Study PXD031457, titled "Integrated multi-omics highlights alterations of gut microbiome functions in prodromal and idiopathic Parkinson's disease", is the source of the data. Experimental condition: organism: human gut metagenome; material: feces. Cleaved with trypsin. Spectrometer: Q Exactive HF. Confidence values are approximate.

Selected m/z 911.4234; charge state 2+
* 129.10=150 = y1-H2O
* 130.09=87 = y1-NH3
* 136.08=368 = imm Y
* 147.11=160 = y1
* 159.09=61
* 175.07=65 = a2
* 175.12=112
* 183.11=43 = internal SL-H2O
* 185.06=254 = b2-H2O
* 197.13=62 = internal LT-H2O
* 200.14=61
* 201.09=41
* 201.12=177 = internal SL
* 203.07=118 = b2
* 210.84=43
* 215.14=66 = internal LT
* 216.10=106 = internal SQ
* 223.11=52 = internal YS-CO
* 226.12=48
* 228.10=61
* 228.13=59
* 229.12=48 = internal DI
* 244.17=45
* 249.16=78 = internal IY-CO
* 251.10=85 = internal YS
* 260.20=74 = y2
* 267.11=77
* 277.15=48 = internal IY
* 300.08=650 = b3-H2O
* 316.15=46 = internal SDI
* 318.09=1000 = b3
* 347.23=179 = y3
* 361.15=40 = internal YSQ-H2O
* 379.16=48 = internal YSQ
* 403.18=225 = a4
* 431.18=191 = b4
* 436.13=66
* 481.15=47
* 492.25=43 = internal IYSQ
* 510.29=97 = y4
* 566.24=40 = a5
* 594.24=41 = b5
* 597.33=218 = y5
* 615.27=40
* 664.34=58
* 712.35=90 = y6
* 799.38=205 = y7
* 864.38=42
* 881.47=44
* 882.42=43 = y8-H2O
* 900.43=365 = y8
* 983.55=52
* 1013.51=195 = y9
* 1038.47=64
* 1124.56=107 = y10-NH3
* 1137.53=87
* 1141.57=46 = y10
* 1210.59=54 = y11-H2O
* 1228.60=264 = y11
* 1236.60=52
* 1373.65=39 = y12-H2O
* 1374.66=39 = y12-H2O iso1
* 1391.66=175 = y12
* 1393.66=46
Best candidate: DSDIYSQLTSDSYSLK (secure, 99%)
Modified residues: none
Monoisotopic mass: 1820.8316 Da
Bond coverage: 14 of 15
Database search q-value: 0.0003
Residues whose order the peaks leave open: D1-S2